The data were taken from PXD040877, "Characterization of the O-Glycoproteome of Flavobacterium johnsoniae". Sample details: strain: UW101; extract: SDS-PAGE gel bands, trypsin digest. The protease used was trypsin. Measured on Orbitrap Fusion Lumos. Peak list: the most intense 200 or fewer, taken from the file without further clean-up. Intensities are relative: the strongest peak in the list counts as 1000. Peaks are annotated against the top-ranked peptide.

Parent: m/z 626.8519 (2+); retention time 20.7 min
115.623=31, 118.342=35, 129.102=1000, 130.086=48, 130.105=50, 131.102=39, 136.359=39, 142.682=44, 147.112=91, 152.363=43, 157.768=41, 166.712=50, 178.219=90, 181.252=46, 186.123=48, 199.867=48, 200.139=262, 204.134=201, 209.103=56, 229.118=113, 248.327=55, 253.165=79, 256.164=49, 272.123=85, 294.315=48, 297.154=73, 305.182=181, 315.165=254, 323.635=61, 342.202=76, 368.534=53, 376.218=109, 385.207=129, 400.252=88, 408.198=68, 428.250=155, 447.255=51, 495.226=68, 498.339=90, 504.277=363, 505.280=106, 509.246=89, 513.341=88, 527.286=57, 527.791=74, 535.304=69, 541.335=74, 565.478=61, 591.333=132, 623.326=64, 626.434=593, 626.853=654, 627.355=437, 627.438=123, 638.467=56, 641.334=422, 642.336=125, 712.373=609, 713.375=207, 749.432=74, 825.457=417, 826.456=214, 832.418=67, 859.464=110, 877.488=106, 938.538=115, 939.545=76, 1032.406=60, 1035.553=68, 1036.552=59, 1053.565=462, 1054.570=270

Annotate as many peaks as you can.
y1 +K 147.112
y2 +G 204.134
y3 +T 305.182
y4 +A 376.218
y5 +A 447.255
y6 +G 504.277
y7 +H 641.334
y8 +A 712.373
y9 +L 825.457
y10 +L 938.538
y11 +D 1053.565
y11^2 527.286
y12^2 +K 591.333
b2 +AK 200.139
b3 +D 315.165
b4 +L 428.250
b5 +L 541.335
b7 +AH 749.432
b9 +GA 877.488
y1-18 129.102
y1-17 130.086
y2-18 186.123
y7-18 623.326
y11-18 1035.553
b3-18 297.154
a4 400.252
a5 513.341
parent^2 626.853
internal AH 209.103
internal DL 229.118
internal DLL 342.202
y1-18 isotope 130.105
y6 isotope 505.280
y11^2 isotope 527.791
parent^2 isotope 627.355
y7 isotope 642.336
y8 isotope 713.375
y9 isotope 826.456
y10 isotope 939.545
y11-18 isotope 1036.552
y11 isotope 1054.570

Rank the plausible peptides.
AKDLLAHGAATGK
Posterior probability: 0.99

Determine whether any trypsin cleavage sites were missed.
After K2; 1 in total.